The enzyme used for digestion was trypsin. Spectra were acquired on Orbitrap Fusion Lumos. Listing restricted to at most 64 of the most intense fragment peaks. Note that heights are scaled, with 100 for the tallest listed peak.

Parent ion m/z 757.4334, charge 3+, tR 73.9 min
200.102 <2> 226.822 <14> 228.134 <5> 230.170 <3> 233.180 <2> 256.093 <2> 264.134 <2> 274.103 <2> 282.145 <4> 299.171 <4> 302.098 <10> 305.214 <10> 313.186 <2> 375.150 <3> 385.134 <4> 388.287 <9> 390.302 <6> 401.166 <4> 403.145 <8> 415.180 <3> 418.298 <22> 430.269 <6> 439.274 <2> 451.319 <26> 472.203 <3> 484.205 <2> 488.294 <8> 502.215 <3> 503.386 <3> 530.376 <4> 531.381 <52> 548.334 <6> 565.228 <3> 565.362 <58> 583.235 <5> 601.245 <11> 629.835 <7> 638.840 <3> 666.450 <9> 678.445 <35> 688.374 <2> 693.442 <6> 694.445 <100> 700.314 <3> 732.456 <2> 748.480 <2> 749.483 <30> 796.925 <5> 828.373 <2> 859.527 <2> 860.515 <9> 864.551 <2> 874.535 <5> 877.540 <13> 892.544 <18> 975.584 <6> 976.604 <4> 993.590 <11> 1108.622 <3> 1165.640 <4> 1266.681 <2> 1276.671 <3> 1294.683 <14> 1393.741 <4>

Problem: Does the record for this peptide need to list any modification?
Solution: Yes, the peptide has a TMTpro tag on the N-terminus, deamidation on N7 and a TMTpro tag on K15.

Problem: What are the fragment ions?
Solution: 451.319 y1 +K[TMTpro], 565.362 y2 +N, 678.445 y3 +L, 749.483 y4 +A, 877.540 y5 +Q, 439.274 y5 2+, 976.604 y6 +V, 418.298 b1 +[TMTpro]-L, 531.381 b2 +I, 694.445 b3 +Y, 892.544 b5 +PT, 993.590 b6 +T, 1108.622 b7 +N[Deamidated], 1165.640 b8 +G, 1294.683 b9 +E, 1393.741 b10 +V, 548.334 y2-NH3, 732.456 y4-NH3, 860.515 y5-NH3, 874.535 b5-H2O, 975.584 b6-H2O, 1276.671 b9-H2O, 390.302 a1, 503.386 a2, 666.450 a3, 864.551 a5, 1266.681 a9, 200.102 int. QA, 228.134 int. VQ, 256.093 int. TN[Deamidated]G-H2O, 274.103 int. TN[Deamidated]G, 299.171 int. VQA, 302.098 int. N[Deamidated]GE, 313.186 int. QAL, 375.150 int. TTN[Deamidated]G, 401.166 int. N[Deamidated]GEV, 403.145 int. TN[Deamidated]GE, 415.180 int. PTTN[Deamidated], 472.203 int. PTTN[Deamidated]G, 601.245 int. PTTN[Deamidated]GE, 305.214 intact tag

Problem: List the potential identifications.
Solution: [TMTpro]-LIYPTTN[Deamidated]GEVQALNK[TMTpro]
Chance of being right: 0.98
Competing matches: none in contention

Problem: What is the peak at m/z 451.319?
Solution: At m/z 451.319: y1, corresponding to the last residue (K), charge 1+.